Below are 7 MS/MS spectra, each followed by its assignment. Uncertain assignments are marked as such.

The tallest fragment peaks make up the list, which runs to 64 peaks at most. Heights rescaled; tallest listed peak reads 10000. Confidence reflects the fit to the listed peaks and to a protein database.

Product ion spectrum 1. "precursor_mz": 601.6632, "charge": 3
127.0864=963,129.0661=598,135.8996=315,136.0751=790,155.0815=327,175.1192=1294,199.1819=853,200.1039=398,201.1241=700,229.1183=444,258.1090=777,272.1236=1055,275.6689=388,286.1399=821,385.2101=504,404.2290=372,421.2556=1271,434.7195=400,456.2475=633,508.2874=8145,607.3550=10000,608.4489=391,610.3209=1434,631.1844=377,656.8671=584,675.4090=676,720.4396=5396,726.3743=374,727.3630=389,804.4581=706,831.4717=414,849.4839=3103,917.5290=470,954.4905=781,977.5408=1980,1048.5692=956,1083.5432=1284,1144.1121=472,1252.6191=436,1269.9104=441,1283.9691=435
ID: no peptide assigned
Neutral mass: 1801.968 Da

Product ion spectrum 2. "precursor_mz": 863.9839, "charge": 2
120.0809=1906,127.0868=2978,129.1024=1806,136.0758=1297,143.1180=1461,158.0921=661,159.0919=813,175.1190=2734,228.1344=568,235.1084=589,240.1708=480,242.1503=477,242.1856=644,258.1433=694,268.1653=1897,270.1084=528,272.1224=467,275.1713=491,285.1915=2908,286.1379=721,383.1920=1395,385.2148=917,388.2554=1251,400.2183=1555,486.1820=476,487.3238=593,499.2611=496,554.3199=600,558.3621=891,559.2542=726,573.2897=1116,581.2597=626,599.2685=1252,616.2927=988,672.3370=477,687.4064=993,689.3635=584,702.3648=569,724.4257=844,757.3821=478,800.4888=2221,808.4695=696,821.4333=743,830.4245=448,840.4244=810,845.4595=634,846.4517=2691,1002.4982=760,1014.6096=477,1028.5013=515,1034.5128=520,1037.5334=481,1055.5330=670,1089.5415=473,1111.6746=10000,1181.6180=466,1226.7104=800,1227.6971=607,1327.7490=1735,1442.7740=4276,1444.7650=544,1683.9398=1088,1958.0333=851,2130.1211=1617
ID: LK(carb)DTDPTILEAVLQK - 0.90
Intensity explained: 50%; Neutral mass: 1725.953 Da
Explained peaks:
mz,ion
129.1024,y1-H2O+
242.1503,LQ internal
258.1433,y2-NH3+
268.1653,b2-NH3+
275.1713,y2+
285.1915,b2+
383.1920,b3-NH3+
388.2554,y3+
400.2183,b3+
487.3238,y4+
554.3199,PTILE internal
558.3621,y5+
599.2685,b5-NH3+
616.2927,b5+
687.4064,y6+
800.4888,y7+
1014.6096,y9+
1111.6746,y10+
1226.7104,y11+
1327.7490,y12+
1442.7740,y13+

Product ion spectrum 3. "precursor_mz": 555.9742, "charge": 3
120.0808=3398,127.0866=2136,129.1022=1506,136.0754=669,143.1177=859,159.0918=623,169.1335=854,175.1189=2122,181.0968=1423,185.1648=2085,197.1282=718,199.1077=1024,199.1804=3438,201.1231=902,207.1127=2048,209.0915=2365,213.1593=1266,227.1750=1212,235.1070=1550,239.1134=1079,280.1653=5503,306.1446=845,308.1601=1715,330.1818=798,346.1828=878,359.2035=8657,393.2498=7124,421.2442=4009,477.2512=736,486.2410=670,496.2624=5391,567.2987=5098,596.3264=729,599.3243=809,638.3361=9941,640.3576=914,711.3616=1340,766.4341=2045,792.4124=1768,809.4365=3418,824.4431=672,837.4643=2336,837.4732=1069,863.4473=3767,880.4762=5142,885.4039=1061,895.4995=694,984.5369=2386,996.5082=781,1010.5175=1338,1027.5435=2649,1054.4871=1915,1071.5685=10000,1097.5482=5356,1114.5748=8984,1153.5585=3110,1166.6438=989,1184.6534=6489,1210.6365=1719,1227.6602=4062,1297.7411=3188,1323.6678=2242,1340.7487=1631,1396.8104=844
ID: EPVLLSFAK(carb)AAHPSR - 0.90
Intensity explained: 59%; Neutral mass: 1664.901 Da
Explained peaks:
mz,ion
120.0808,immonium F
169.1335,PV-CO internal
175.1189,y1+
185.1648,VL-CO internal
197.1282,PV internal
199.1077,a2+
199.1804,LL-CO internal
201.1231,LS internal
207.1127,SF-CO internal
209.0915,b2-H2O+
213.1593,VL internal
227.1750,LL internal
235.1070,SF internal
306.1446,SFA internal
308.1601,b3-H2O+
359.2035,y3+
421.2442,b4-H2O+
496.2624,y4+
567.2987,y5+
638.3361,y6+
792.4124,y7-NH3+
809.4365,y7+
863.4473,y8-NH3+
880.4762,y8+
1010.5175,y9-NH3+
1027.5435,y9+
1097.5482,y10-NH3+
1114.5748,y10+
1210.6365,y11-NH3+
1227.6602,y11+
1340.7487,y12+

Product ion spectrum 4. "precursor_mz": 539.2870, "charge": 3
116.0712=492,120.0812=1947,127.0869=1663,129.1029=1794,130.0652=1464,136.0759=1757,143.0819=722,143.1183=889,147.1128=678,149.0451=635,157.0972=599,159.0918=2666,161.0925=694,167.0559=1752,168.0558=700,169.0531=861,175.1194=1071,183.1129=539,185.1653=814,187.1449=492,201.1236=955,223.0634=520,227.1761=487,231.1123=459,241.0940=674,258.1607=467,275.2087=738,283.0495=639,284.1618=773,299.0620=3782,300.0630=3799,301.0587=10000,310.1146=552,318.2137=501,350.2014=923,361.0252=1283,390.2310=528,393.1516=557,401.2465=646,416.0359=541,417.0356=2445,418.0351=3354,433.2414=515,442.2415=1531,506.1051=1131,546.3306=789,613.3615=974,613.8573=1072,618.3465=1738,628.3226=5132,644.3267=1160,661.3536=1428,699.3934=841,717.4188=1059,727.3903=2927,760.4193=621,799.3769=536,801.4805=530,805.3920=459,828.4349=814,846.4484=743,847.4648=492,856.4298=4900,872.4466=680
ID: GRVEWVEVDLDK(carb)K - 0.90
Intensity explained: 31%; Neutral mass: 1614.839 Da
Explained peaks:
mz,ion
129.1029,y1-H2O+
147.1128,y1+
159.0918,immonium W
318.2137,y2+
433.2414,y3+
442.2415,b4+
546.3306,y4+
628.3226,b5+
644.3267,y5-NH3+
661.3536,y5+
699.3934,a6+
727.3903,b6+
760.4193,y6+
828.4349,a7+
856.4298,b7+
872.4466,y7-NH3+

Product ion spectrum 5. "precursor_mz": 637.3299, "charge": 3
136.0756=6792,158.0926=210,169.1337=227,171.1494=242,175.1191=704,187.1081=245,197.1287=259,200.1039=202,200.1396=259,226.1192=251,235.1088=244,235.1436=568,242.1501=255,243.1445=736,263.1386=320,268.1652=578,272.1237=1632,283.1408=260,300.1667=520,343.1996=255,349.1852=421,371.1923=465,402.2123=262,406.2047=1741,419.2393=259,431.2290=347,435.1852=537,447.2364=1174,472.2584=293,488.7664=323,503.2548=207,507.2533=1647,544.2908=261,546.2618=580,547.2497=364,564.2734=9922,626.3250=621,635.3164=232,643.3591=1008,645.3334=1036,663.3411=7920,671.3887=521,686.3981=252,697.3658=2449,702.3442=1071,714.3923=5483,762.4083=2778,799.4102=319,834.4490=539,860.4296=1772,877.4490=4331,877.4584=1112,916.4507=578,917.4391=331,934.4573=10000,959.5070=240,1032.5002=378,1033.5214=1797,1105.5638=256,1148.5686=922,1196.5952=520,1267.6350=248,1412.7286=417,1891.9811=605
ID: AK(carb)GFPVAYVGDVVGTGSSR - 0.50; alternatively (carb)-AKGFPVAYVGDVVGTGSSR - 0.40
The fragments leave the site open.
Neutral mass: 1908.968 Da
Explained peaks for the first candidate:
mz,ion
136.0756,immonium Y
158.0926,y1-NH3+
169.1337,PV-CO internal
175.1191,y1+
197.1287,PV internal
226.1192,b2-NH3+
235.1088,AY internal
235.1436,YV-CO internal
243.1445,b2+
263.1386,YV internal
268.1652,PVA internal
272.1237,VGD internal
283.1408,b3-NH3+
300.1667,b3+
349.1852,y3+
371.1923,VGDV internal
406.2047,y4+
419.2393,a4+
431.2290,PVAY internal
435.1852,YVGD internal
447.2364,b4+
488.7664,b9++
507.2533,y5+
544.2908,b5+
546.2618,y6-H2O+
547.2497,y6-NH3+
564.2734,y6+
626.3250,b6-NH3+
643.3591,b6+
645.3334,y7-H2O+
663.3411,y7+
686.3981,a7+
697.3658,b7-NH3+
714.3923,b7+
762.4083,y8+
860.4296,b8-NH3+
877.4490,y9+
877.4584,b8+
916.4507,y10-H2O+
917.4391,y10-NH3+
934.4573,y10+
959.5070,b9-NH3+
1033.5214,y11+
1148.5686,b11+
1196.5952,y12+
1267.6350,y13+

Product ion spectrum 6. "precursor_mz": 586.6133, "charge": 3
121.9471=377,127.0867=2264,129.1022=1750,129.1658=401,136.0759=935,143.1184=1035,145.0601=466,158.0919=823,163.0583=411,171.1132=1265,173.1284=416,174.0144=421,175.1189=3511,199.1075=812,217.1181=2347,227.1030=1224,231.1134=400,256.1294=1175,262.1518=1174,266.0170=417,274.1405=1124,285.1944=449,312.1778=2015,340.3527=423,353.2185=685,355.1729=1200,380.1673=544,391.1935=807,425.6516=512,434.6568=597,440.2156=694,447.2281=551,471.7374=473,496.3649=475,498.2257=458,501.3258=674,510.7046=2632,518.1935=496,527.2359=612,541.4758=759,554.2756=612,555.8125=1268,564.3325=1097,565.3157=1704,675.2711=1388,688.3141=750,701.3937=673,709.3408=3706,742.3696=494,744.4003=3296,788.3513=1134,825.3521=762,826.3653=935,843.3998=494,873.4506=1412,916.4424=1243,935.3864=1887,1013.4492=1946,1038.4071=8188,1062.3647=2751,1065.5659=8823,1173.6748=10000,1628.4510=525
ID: RGGDSDSLM(ox)IPNADHR with an M+1 precursor - 0.70; alternatively something unlisted - 0.30
Neutral mass: 1756.818 Da (M+1 peak)
Explained peaks:
mz,ion
158.0919,y1-NH3+
175.1189,y1+
312.1778,y2+
355.1729,y6++
675.2711,b7+
709.3408,y6+
788.3513,b8+
935.3864,b9+

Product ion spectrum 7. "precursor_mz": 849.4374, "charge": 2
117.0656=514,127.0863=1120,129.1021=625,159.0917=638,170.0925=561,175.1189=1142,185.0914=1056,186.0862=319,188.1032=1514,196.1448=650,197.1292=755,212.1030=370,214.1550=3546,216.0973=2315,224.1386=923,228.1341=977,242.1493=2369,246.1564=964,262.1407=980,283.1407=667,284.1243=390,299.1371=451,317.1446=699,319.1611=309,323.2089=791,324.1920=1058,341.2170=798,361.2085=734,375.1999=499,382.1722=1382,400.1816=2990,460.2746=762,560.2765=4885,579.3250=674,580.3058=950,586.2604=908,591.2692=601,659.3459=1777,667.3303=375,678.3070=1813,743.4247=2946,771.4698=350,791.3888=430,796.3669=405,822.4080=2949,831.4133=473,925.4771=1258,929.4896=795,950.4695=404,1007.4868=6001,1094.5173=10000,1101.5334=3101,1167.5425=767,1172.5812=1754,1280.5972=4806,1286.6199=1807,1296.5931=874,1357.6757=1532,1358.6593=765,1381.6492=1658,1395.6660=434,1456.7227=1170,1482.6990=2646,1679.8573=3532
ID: QIVANAGDE(cam)PSVVVDK - 0.70; alternatively something unlisted - 0.30
Neutral mass: 1696.860 Da
Explained peaks:
mz,ion
129.1021,y1-H2O+
214.1550,a2+
224.1386,b2-H2O+
242.1493,b2+
262.1407,y2+
323.2089,b3-H2O+
324.1920,b3-NH3+
341.2170,b3+
361.2085,y3+
460.2746,y4+
579.3250,b6-H2O+
580.3058,b6-NH3+
743.4247,y7+
929.4896,y8+
1101.5334,y10+
1172.5812,y11+
1286.6199,y12+
1357.6757,y13+
1456.7227,y14+

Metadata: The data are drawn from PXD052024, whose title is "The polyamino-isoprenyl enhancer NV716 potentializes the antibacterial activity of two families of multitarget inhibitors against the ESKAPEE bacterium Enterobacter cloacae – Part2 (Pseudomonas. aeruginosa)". The sample analysed here came from Pseudomonas aeruginosa BWHPSA046. Proteins were cut into peptides with trypsin. Acquisition was done on Q Exactive Plus. The software merged each recognised isotope cluster into one peak at charge 1.